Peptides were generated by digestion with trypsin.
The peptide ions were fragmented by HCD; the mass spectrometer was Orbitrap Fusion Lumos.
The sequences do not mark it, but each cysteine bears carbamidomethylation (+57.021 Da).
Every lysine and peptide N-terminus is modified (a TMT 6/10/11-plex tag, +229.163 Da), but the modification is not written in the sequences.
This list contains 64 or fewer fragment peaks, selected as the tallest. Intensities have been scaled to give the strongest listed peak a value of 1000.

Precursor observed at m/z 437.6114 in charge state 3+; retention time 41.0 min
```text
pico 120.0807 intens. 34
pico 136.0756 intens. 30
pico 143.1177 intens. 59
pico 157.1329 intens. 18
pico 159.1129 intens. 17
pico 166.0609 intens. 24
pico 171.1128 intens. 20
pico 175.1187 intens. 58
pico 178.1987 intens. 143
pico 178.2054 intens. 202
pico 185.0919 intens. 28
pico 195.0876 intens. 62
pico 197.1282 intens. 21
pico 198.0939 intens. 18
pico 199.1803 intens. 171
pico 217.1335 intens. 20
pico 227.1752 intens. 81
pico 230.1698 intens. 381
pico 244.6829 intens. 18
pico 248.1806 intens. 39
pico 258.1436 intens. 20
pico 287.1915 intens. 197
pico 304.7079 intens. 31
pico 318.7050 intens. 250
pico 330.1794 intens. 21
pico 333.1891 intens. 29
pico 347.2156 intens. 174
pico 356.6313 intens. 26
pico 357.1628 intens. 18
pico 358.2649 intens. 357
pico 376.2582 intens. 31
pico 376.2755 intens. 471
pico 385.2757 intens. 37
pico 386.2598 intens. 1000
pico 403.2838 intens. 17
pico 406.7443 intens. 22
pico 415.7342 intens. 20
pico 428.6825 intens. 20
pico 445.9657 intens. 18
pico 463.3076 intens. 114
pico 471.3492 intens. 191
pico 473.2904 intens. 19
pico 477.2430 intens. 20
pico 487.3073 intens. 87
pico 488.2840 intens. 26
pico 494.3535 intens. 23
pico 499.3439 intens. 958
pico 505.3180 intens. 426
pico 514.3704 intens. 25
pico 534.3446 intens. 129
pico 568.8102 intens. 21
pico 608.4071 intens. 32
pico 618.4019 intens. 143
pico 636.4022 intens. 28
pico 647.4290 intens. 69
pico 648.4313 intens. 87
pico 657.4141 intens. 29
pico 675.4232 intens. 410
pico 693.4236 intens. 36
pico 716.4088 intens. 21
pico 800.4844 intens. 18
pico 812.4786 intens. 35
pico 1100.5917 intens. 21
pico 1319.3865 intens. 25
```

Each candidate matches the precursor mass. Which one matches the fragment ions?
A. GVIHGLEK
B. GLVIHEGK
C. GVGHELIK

Option A: GVIHGLEK.

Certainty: 0.99
Assignments: int(GL-CO) 143.1177; int(GL) 171.1128; int(HG) 195.0876; intact tag 230.1698; b1 287.1915; b4++ 318.7050; b5++ 347.2156; a2 358.2649; y1 376.2755; b2 386.2598; y5++ 406.7443; a3 471.3492; y2-H2O 487.3073; b3 499.3439; y2 505.3180; a4 608.4071; y3 618.4019; b4 636.4022; y4-H2O 657.4141; y4 675.4232; b5 693.4236; y5 812.4786